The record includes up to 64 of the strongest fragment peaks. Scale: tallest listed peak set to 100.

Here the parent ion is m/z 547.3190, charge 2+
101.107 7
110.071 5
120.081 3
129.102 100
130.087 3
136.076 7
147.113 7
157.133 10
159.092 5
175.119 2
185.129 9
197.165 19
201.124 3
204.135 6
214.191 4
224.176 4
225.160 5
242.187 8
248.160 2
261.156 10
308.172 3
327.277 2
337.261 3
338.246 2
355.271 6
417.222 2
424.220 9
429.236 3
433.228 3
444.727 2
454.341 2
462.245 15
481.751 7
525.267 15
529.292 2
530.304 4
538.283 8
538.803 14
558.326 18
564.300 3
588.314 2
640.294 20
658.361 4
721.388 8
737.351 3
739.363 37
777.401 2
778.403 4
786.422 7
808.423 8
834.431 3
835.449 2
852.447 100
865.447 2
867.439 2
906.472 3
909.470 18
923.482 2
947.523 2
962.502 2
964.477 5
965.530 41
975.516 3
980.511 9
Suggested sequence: KIIVDTYGGK (high)
Mass error: +5.1 ppm; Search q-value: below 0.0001; Organism: Cellulophaga lytica
Explained peaks: 129.102 (y(1)-H2O) | 852.447 (y(8)) | 965.530 (y(9)) | 739.363 (y(7)) | 640.294 (y(6)) | 525.267 (y(5)) | 538.803 (parent-NH3++) | 261.156 (y(3)) | 424.220 (y(4)) | 242.187 (b(2)) | 136.076 (Y immonium) | 147.113 (y(1)) | 101.107 (a(1)) | 204.135 (y(2)) | 355.271 (b(3)) | 225.160 (b(2)-NH3) | 224.176 (b(2)-H2O) | 214.191 (a(2)) | 834.431 (y(8)-H2O) | 130.087 (y(1)-NH3) | 337.261 (b(3)-H2O) | 429.236 (int(IVDT)) | 327.277 (a(3)) | 947.523 (b(9)) | 454.341 (b(4)) | 338.246 (b(3)-NH3)
Apparently also in the isolation window: IATSYPNTVK, charge 2, m/z 547.30; its peaks: 185.129 (b(2)) | 558.326 (y(5)) | 721.388 (y(6)) | 808.423 (y(7)) | 909.470 (y(8)) | 980.511 (y(9))

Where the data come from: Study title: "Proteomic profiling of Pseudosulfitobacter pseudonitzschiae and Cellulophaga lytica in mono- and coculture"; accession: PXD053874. Species in the dataset: Cellulophaga lytica and Pseudosulfitobacter pseudonitzschiae. The digest was prepared with trypsin. Peptides were fragmented with HCD and the spectra were recorded on Orbitrap Exploris 480.